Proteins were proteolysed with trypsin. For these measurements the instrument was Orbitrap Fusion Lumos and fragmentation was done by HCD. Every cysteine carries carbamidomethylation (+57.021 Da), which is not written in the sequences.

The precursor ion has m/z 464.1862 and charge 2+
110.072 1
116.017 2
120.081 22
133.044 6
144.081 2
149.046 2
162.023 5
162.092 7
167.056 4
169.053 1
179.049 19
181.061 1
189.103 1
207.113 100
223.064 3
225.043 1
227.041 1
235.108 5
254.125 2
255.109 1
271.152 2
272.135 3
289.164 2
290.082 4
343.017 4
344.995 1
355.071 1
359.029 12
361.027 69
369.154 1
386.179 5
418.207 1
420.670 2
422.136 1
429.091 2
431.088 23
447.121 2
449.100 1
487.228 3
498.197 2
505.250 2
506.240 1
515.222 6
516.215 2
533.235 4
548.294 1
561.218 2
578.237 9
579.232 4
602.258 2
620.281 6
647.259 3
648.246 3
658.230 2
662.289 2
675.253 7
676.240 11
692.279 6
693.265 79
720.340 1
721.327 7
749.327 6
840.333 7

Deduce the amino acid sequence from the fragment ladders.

The neutral mass of the precursor (m/z 464.1862, 2+) is 926.358 Da.

y ladder, starting at 19.018 for water plus a proton, read from the C-terminus:
y1 179.049: +160.031 = C(+57.02)
y3 422.136: +243.087 = a gap that fits D + Q, or E + N, or G + W (order open)
y4 578.237: +156.101 = R
y5 693.265: +115.028 = maybe D
y6 840.333: +147.068 = F
Subtracting the last y ion from MH+: 87.03 = S

We read the b series from the N-terminus, starting from a proton (1.007):
b2 235.108: +234.101 = a gap that fits A + Y, or F + S, or H + P (order open)
b4 506.240: +271.132 = a gap that fits D + R (order open)
b5 620.281: +114.041 = N
b6 749.327: +129.046 = E
Step from the final b ion to the whole peptide (MH+ - H2O): 160.03 = C(+57.02)

Sequence with mass gaps: SF[gap 115.028]RNEC.

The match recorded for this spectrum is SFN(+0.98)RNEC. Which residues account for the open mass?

N(+0.98) weighs 115.027, for the gap of 115.028.
Whole peptide: calculated 926.355 Da, measured 926.358.

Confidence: high, 99%
Identified fragments:
179.05 → y1+
422.14 → y3+
578.24 → y4+
693.27 → y5+
840.33 → y6+
420.67 → y6++
235.11 → b2+
506.24 → b4+
620.28 → b5+
749.33 → b6+
290.08 → y2-H2O+
675.25 → y5-H2O+
676.24 → y5-NH3+
207.11 → a2+
721.33 → a6+
271.15 → RN internal
272.14 → N(+0.98)R internal
386.18 → N(+0.98)RN internal
515.22 → N(+0.98)RNE internal
120.08 → F immonium
133.04 → C(cam) immonium